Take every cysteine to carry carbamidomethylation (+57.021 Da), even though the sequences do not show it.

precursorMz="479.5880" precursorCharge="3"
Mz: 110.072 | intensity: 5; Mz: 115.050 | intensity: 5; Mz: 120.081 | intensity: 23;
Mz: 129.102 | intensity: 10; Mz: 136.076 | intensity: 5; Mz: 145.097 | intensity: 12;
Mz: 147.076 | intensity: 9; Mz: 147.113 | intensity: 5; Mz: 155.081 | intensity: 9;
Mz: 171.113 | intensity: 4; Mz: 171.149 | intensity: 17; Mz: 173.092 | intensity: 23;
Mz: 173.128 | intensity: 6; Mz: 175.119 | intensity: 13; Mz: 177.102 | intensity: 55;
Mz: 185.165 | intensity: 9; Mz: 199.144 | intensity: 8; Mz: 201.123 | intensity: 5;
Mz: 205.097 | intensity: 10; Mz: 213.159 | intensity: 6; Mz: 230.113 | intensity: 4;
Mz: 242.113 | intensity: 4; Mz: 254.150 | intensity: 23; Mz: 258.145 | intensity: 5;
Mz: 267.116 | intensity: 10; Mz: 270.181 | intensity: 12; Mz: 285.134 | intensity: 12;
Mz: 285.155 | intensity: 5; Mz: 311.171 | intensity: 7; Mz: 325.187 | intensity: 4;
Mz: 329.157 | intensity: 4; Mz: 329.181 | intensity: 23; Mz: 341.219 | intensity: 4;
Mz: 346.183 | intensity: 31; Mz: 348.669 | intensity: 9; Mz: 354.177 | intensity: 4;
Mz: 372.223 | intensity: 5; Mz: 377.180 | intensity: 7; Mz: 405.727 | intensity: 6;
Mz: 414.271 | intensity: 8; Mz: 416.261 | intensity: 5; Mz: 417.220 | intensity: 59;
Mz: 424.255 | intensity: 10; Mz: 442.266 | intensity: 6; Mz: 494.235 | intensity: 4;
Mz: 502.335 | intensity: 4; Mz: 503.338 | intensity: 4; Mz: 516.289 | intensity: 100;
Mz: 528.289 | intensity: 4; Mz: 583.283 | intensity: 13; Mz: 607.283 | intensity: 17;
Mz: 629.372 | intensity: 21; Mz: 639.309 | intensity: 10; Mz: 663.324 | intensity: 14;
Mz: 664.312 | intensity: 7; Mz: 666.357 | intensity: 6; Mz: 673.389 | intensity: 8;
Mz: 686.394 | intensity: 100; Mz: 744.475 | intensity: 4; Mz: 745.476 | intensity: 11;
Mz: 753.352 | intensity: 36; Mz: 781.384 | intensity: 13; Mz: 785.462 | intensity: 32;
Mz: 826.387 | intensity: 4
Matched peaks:
175.119,y1
416.261,y3
666.357,y5
781.384,y6
199.144,b2
270.181,b3
171.149,a2
136.076,Imm-Y
Call: VVASGK(+114.04)DSYQLR 0.90
Theoretical neutral mass: 1435.7419 Da; Share of listed intensity explained: 9%; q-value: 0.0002; Species: Phaffia rhodozyma; Precursor neutral mass: 1435.742 Da
Likely interfering peptide: ATVGIVAGGGR/2 at m/z 479.28, with b2 173.092, b4 329.181, y4 346.183, y5 417.220, b5 442.266, y6 516.289, y7 629.372, y8 686.394, y9 785.462

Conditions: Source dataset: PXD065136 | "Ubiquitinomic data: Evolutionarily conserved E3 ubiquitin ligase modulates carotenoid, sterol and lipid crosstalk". This sample is of Phaffia rhodozyma origin. Recorded for this sample: strain: CBS 6938; genotype: wild type; material: cells; time: 12 h culture; extract: K-ε-GG ubiquitin remnant peptide enrichment. enzyme=trypsin. The measurements used Q Exactive HF-X as the mass spectrometer and HCD for fragmentation.